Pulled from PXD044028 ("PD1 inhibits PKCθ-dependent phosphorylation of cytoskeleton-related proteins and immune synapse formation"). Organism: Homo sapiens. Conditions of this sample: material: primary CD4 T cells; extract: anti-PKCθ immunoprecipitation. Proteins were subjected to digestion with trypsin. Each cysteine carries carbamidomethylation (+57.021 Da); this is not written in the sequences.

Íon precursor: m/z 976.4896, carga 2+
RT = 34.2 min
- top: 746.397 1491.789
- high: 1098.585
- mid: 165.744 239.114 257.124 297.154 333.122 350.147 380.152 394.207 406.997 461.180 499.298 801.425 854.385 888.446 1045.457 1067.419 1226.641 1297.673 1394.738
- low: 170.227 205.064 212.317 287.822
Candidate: GM[Oxidation]QQPPAQPLSSSQPNLR, 99%
Modified residues: oxidation on M2; Elemental formula: C81H134N26O28S; Precursor error: +3.3 ppm; Bonds covered: 10 of 17; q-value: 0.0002; From protein: Trinucleotide repeat-containing gene 6A protein (TNRC6A, Q8NDV7); Protein's organism: Homo sapiens; Precursor neutral mass: 1950.965 Da; Residues the ladder does not order: G1-M2, P9-L10, S12-Q14, P15-R18
Peak assignments: 205.06 b2+, 257.12 int QQ, 297.15 int PAQ, 333.12 b3+, 394.21 int QPPA, 461.18 b4+, 499.30 y4+, 746.40 y14++, 801.43 y7+, 854.39 b8+, 888.45 y8+, 1098.59 y10+, 1226.64 y11+, 1297.67 y12+, 1394.74 y13+, 1491.79 y14+